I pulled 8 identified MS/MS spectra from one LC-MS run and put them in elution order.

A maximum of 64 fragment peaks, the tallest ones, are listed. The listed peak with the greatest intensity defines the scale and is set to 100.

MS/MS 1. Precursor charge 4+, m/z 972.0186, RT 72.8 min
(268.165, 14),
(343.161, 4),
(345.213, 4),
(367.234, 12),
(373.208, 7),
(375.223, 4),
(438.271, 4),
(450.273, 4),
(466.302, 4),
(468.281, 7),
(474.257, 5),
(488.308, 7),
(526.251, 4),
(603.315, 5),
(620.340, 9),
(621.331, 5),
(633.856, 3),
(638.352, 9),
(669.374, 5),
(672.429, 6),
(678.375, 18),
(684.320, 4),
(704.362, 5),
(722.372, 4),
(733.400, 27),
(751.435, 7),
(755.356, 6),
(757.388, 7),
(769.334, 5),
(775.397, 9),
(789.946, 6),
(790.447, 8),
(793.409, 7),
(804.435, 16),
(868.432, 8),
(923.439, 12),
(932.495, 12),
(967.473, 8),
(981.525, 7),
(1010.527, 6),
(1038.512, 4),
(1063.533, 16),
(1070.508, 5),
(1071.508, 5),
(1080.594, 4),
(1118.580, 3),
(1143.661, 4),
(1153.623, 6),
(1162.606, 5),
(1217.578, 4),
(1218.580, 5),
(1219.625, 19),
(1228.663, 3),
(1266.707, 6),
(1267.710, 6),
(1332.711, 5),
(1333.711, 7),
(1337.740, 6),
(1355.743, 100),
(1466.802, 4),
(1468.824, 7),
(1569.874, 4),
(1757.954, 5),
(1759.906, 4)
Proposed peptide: STAITFTAPDIAEN(deam)GAVVPVAVTSTIPDTEQIAILVEK selected as M+2
Estimated probability: 90%
From protein: Sulfur oxidation protein (SoxY) (soxY, Q0K5U4) | Protein positions: 57-94 | Order not fixed by the main ion series: S1-I4, F6-T7, P9-I11, A12-V22, T23-S24, P27-D28, T29-I32, A33-I34, V36-K38
Identified fragments: internal-PVA = 268.165, internal-N(deam)GAV = 343.161, a4 = 345.213, internal-AVVP = 367.234, b4 = 373.208, y3 = 375.223, internal-PVAVT = 468.281, b5 = 474.257, y4 = 488.308, internal-PDIAE = 526.251, b6-H2O = 603.315, y12-H2O++ = 669.374, y6 = 672.429, y12++ = 678.375, internal-PDTEQI = 684.320, b7-H2O = 704.362, b7 = 722.372, b8-H2O = 775.397, b8 = 793.409, b11 = 1118.580, y10 = 1143.661, y12-H2O = 1337.740, y12 = 1355.743, y13 = 1468.824, y14 = 1569.874, y16 = 1757.954

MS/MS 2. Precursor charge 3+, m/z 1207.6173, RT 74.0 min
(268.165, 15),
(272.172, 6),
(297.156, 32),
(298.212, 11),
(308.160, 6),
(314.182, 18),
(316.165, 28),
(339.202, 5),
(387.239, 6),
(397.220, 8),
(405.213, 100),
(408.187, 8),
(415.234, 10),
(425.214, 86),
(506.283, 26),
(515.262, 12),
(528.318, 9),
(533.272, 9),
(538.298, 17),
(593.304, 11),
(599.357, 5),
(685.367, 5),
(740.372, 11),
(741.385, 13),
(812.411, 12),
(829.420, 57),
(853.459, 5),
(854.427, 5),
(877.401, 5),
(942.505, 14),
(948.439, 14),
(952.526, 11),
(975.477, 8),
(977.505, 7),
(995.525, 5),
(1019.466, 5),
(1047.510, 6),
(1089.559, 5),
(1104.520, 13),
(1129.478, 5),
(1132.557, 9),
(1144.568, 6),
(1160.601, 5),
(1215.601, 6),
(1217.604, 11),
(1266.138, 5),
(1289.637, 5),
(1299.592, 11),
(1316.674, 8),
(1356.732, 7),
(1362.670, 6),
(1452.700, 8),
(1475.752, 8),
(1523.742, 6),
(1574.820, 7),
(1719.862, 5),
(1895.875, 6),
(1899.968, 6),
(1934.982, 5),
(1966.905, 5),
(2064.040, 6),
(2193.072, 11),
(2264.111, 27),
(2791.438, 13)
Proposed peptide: ALLADQEAYELVTFDRVEEAPVAFLPQAQPAFA selected as M+1
Estimated probability: 99%
From protein: UDP-3-O-acyl-N-acetylglucosamine deacetylase (lpxC, Q0K6N1) | Protein positions: 273-305 | Order not fixed by the main ion series: A1-L3, A4-A8, T13-V17, P21-V22, P26-A28, A31-A33
Identified fragments: internal-APV = 268.165, internal-PQA = 297.156, b3 = 298.212, y3 = 308.160, internal-PAF = 316.165, internal-LPQ = 339.202, y4 = 405.213, internal-PVAF = 415.234, internal-PQAQ = 425.214, internal-PVAFL = 528.318, y5 = 533.272, internal-PQAQPA = 593.304, b8 = 812.411, y8 = 829.420, y9 = 942.505, b9 = 975.477, b10 = 1104.520, b20++ = 1132.557, y11 = 1160.601, b11 = 1217.604, b23++ = 1266.138, b12 = 1316.674, y13 = 1356.732, b17 = 1934.982, b18 = 2064.040, b19 = 2193.072, b20 = 2264.111, b25 = 2791.438

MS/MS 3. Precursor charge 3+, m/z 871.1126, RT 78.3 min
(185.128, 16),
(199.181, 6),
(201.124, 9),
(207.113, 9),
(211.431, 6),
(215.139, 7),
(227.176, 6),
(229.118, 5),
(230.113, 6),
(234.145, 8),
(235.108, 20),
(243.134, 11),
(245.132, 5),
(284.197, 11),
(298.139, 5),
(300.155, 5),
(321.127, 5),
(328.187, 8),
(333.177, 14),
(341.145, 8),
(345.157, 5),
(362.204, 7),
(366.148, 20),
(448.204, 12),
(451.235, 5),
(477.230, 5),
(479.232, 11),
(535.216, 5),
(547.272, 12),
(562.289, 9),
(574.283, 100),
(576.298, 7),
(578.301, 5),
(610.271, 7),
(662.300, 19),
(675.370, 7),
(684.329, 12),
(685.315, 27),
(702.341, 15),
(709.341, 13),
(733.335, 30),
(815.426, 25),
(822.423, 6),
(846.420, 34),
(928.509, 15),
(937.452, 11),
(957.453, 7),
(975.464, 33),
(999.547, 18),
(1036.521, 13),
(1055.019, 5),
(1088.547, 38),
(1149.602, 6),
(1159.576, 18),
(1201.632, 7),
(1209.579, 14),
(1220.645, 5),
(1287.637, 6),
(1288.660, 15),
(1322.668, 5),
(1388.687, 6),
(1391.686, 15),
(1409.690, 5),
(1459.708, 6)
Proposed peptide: YAMLMVLDVLATQC(cam)ALLQPDQSK selected as M+3
Estimated probability: 99%
From protein: Transcriptional regulator (H16_B1210, Q0K1X4) | Protein positions: 248-270 | Order not fixed by the main ion series: Y1-A2, S22-K23
Identified fragments: internal-LA = 185.128, internal-LL-CO = 199.181, internal-LD-CO = 201.124, a2 = 207.113, internal-LL = 227.176, internal-LD = 229.118, y4-H2O++ = 230.113, y2 = 234.145, b2 = 235.108, internal-ML = 245.132, internal-VLA = 284.197, internal-VLD = 328.187, internal-QPD = 341.145, internal-C(cam)AL = 345.157, y3 = 362.204, b3 = 366.148, a4 = 451.235, y4 = 477.230, b4 = 479.232, y5 = 574.283, b5 = 610.271, y6-H2O = 684.329, y6-NH3 = 685.315, y6 = 702.341, b6 = 709.341, y7 = 815.426, b7 = 822.423, y8 = 928.509, b8 = 937.452, y9 = 999.547, b9 = 1036.521, b10 = 1149.602, y10 = 1159.576, b11 = 1220.645, y11 = 1287.637, y12 = 1388.687, y13 = 1459.708

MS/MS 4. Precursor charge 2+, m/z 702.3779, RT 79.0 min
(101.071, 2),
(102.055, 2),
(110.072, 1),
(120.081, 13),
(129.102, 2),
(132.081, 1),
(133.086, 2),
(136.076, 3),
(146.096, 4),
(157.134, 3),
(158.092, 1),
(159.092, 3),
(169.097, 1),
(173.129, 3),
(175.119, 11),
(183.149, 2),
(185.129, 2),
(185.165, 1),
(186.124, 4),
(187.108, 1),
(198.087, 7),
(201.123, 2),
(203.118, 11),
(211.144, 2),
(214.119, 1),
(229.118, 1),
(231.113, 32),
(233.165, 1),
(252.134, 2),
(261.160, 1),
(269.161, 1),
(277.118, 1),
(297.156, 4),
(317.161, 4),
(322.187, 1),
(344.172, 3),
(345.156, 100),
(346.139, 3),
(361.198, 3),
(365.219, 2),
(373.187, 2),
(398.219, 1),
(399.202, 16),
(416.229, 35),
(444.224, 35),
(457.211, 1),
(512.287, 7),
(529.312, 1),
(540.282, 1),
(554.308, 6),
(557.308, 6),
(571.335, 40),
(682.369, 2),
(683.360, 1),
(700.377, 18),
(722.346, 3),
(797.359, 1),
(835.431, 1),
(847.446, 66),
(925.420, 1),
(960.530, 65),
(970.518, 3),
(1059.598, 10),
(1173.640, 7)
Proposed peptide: (+26)-FGNVLFEPLWR
Estimated probability: 90%
From protein: Glucose-6-phosphate 1-dehydrogenase (zwf2, Q0K136) | Protein positions: 201-211 | Order not fixed by the main ion series: F1-G2, P8-L9
Identified fragments: immonium E = 102.055, immonium F = 120.081, a1 = 146.096, y1-NH3 = 158.092, immonium W = 159.092, y1 = 175.119, internal-PL-CO = 183.149, internal-NV-CO = 186.124, a2 = 203.118, internal-PL = 211.144, internal-NV = 214.119, b2 = 231.113, internal-LF-CO = 233.165, internal-LF = 261.160, internal-FE = 277.118, a3 = 317.161, y2-NH3 = 344.172, b3 = 345.156, y2 = 361.198, a4 = 416.229, b4 = 444.224, a5 = 529.312, b5-NH3 = 540.282, y4-NH3 = 554.308, b5 = 557.308, y4 = 571.335, y5-H2O = 682.369, y5 = 700.377, y6 = 847.446, y7 = 960.530, y8 = 1059.598, y9 = 1173.640

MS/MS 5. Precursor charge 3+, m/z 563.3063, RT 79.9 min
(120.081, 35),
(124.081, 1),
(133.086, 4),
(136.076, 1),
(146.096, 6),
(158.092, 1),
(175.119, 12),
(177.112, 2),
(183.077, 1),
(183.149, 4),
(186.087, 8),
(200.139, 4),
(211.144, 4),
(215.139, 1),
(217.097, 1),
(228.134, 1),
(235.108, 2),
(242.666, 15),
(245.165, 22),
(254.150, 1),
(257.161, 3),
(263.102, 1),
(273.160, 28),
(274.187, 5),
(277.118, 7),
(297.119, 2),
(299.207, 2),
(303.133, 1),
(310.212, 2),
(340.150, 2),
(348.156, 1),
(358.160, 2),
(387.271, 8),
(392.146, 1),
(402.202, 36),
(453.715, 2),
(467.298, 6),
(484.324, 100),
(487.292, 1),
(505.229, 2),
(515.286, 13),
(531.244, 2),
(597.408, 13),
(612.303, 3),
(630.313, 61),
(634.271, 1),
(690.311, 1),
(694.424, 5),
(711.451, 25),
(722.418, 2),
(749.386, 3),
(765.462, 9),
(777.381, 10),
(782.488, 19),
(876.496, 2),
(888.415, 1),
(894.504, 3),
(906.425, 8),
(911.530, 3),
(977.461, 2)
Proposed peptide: (+26)-VFELDFEANLPIVR
Estimated probability: 90%
Order not fixed by the main ion series: V1-F2
Identified fragments: immonium F = 120.081, y1-NH3 = 158.092, y1 = 175.119, internal-LP-CO = 183.149, internal-AN = 186.087, internal-NL-CO = 200.139, internal-LP = 211.144, internal-NL = 228.134, internal-DF-CO = 235.108, y4++ = 242.666, a2 = 245.165, y2-NH3 = 257.161, internal-DF = 263.102, b2 = 273.160, y2 = 274.187, internal-FE = 277.118, y5++ = 299.207, internal-PIV = 310.212, internal-ELD-H2O = 340.150, internal-FEA = 348.156, internal-ELD = 358.160, y3 = 387.271, internal-DFE = 392.146, b3 = 402.202, y4-NH3 = 467.298, y4 = 484.324, a4 = 487.292, internal-FELD = 505.229, b4 = 515.286, y5 = 597.408, b5-H2O = 612.303, b5 = 630.313, y6-NH3 = 694.424, y6 = 711.451, a6 = 749.386, y7-NH3 = 765.462, b6 = 777.381, y7 = 782.488, b7-H2O = 888.415, y8-NH3 = 894.504, b7 = 906.425, y8 = 911.530, b8 = 977.461

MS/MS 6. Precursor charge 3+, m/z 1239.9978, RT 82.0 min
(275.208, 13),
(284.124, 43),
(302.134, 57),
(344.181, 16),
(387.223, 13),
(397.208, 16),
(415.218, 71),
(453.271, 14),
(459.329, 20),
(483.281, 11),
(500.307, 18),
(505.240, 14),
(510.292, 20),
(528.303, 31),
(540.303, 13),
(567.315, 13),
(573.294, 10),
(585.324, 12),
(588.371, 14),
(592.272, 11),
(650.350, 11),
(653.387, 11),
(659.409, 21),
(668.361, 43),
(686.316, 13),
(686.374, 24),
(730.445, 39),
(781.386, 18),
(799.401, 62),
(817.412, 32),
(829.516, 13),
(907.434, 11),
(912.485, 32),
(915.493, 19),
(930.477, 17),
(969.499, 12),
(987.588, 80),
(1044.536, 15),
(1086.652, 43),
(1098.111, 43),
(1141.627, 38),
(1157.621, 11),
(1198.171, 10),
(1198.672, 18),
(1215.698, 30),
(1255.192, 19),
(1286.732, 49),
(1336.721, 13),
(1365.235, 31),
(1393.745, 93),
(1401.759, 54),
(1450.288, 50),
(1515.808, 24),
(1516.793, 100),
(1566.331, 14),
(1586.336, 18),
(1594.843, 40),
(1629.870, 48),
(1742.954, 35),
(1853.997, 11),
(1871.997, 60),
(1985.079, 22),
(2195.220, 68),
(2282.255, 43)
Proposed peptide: ATELLGTMLGGYNISPLIELLDDAEVGTVAAEALKK selected as M+2
Estimated probability: 99%
From protein: Aconitate hydratase B (acnB, Q0K3Q9) | Protein positions: 86-121 | Order not fixed by the main ion series: A1-E3, P16-L17, G27-T28, A33-L34
Identified fragments: y2 = 275.208, b3-H2O = 284.124, b3 = 302.134, internal-TEL = 344.181, a4 = 387.223, b4-H2O = 397.208, b4 = 415.218, internal-PLIE = 453.271, y4 = 459.329, a5 = 500.307, b5-H2O = 510.292, b5 = 528.303, b6-H2O = 567.315, b6 = 585.324, y5 = 588.371, y6 = 659.409, b7-H2O = 668.361, b7 = 686.374, y7 = 730.445, b8-H2O = 799.401, b8 = 817.412, y8 = 829.516, b9-H2O = 912.485, b10-H2O = 969.499, y10 = 987.588, b11 = 1044.536, y11 = 1086.652, y21++ = 1098.111, y22++ = 1141.627, y23++ = 1198.171, y12-NH3 = 1198.672, y12 = 1215.698, y24++ = 1255.192, y13 = 1286.732, y25++ = 1336.721, y26++ = 1365.235, y27++ = 1393.745, y14 = 1401.759, y28++ = 1450.288, y29++ = 1515.808, y15 = 1516.793, y30++ = 1566.331, y31-NH3++ = 1586.336, y31++ = 1594.843, y16 = 1629.870, y17 = 1742.954, y18-H2O = 1853.997, y18 = 1871.997, y19 = 1985.079, y21 = 2195.220, y22 = 2282.255

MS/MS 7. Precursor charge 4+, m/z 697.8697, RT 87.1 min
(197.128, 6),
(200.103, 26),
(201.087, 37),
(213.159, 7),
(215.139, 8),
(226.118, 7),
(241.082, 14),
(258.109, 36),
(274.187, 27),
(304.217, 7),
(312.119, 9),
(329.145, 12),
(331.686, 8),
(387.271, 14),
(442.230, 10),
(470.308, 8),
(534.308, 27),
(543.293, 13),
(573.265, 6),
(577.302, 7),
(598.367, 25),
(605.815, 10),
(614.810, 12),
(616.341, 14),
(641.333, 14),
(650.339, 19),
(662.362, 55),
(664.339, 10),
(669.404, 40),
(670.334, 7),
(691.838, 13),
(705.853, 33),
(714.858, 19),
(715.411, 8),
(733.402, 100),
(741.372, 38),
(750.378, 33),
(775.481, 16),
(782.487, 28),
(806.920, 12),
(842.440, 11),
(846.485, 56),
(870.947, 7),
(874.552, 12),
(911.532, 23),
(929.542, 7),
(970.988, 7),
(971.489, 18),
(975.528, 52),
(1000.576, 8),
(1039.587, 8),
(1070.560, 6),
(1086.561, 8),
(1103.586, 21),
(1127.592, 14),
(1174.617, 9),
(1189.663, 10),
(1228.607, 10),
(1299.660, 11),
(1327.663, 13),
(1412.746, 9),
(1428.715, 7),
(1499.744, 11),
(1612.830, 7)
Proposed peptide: AEGPAFEALRDAVTALAQELAQM(ox)IVR selected as M+2
Estimated probability: 98%
From protein: Arginine biosynthesis bifunctional protein ArgJ (argJ, Q0K6N4) | Protein positions: 251-276 | Order not fixed by the main ion series: A1-E2, P4-F6, E7-V13, V25-R26
Identified fragments: internal-AQ = 200.103, b2 = 201.087, internal-IV = 213.159, internal-GPA = 226.118, b3 = 258.109, y2 = 274.187, internal-AQE = 329.145, y5++ = 331.686, y3 = 387.271, internal-LAQE = 442.230, y4-CH4SO = 470.308, y4 = 534.308, y9-H2O++ = 543.293, b6 = 573.265, y5-CH4SO = 598.367, y5 = 662.362, b13++ = 664.339, y6-CH4SO = 669.404, b14-H2O++ = 705.853, b14++ = 714.858, y6 = 733.402, b15-H2O++ = 741.372, b15++ = 750.378, y7-CH4SO = 782.487, b16++ = 806.920, b17++ = 842.440, y7 = 846.485, y8-CH4SO = 911.532, b19++ = 970.988, b19++ isotope = 971.489, y8 = 975.528, y9-CH4SO = 1039.587, y9-NH3 = 1086.561, y9 = 1103.586, y10 = 1174.617, a13 = 1299.660, b13 = 1327.663, b14 = 1428.715, b15 = 1499.744, b16 = 1612.830

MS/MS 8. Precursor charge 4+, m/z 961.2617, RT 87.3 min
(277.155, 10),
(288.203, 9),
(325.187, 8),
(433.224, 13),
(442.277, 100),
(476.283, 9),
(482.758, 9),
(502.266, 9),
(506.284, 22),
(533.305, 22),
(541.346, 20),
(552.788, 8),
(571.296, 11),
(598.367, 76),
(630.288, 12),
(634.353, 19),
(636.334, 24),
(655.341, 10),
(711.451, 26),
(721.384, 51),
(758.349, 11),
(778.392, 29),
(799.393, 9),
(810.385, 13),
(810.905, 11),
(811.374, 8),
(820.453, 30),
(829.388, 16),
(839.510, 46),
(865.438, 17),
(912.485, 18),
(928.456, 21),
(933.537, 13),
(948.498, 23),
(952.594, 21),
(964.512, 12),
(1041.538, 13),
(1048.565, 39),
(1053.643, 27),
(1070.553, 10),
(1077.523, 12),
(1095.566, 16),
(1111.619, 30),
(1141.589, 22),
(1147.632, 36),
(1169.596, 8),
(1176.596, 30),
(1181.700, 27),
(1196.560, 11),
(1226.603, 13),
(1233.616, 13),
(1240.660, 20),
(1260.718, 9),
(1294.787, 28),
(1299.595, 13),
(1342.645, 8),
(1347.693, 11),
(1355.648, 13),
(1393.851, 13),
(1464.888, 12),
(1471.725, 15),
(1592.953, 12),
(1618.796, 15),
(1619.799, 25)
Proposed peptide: LYPQPEAISAAVC(cam)AFPSMGSAVQAVIQTIQLGVPVAR selected as M+2
Estimated probability: 99%
From protein: D-lactate dehydrogenase (cytochrome) (dld, Q0K755) | Protein positions: 223-259 | Order not fixed by the main ion series: L1-Y2, P3-Q4, P5-A7, S9-A10, C13-A14, P16-V22, P34-R37
Identified fragments: b2 = 277.155, y4 = 442.277, b4 = 502.266, y5 = 541.346, y6 = 598.367, internal-PQPEAI = 636.334, y7 = 711.451, b7 = 799.393, y8 = 839.510, b8 = 912.485, y9 = 952.594, y10 = 1053.643, b10 = 1070.553, y22++ = 1111.619, b11 = 1141.589, y11 = 1181.700, b12 = 1240.660, y12 = 1294.787, y13 = 1393.851, y14 = 1464.888, b14 = 1471.725, y15 = 1592.953, b15 = 1618.796, b15 isotope = 1619.799

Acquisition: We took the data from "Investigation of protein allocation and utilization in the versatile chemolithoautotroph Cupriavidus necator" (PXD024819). This sample is of Cupriavidus necator H16 origin. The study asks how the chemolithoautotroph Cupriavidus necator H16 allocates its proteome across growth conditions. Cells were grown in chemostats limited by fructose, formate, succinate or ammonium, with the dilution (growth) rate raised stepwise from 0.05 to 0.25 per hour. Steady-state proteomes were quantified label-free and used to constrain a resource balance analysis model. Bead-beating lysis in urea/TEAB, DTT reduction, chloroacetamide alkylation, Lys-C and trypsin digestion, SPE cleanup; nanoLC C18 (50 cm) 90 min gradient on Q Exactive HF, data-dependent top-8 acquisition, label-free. Experimental condition: strain: H16 (DSM 428); genome: GCA_000009285.2; material: whole cells; setting: chemostat steady state; medium: minimal medium, ammonium limitation (fructose carbon source); dilution rate: 0.20 per hour. The proteins had been digested by trypsin. MS2 spectra: HCD, acquired on Q Exactive HF.